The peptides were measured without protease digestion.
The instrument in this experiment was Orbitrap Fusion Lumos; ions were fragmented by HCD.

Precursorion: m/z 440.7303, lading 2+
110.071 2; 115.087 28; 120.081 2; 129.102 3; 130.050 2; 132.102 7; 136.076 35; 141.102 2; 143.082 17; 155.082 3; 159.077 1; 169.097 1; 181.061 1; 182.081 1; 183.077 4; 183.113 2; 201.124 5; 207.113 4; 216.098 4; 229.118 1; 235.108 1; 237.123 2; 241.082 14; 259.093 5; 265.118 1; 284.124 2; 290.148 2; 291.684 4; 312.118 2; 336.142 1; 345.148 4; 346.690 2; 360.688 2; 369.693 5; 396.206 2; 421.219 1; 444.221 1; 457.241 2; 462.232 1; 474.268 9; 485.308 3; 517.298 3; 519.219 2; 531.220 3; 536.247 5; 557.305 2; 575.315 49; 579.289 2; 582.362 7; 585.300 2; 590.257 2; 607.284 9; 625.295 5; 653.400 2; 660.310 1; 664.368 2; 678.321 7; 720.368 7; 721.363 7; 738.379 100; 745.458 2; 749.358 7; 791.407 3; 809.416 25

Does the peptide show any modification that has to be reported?
Negative.

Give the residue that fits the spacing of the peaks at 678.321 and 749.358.
A residue mass of 71.037, that of alanine (A), matches the observed gap of 71.037.

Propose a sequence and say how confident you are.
{"AAYTRDAL": "99%"}

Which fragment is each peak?
a2 at 115.087, y1 at 132.102, imm(Y) at 136.076, b2 at 143.082, int AY-CO at 207.113, int AY at 235.108, int YT-CO at 237.123, int YT at 265.118, y6-H2O²⁺ at 360.688, y6²⁺ at 369.693, y7-H2O²⁺ at 396.206, int YTR at 421.219, int TRDA at 444.221, y4-NH3 at 457.241, y4 at 474.268, int YTRD at 536.247, y5-H2O at 557.305, y5 at 575.315, b6-H2O at 660.310, b6 at 678.321, y6-H2O at 720.368, a7 at 721.363, y6 at 738.379, b7 at 749.358, y7-H2O at 791.407, y7 at 809.416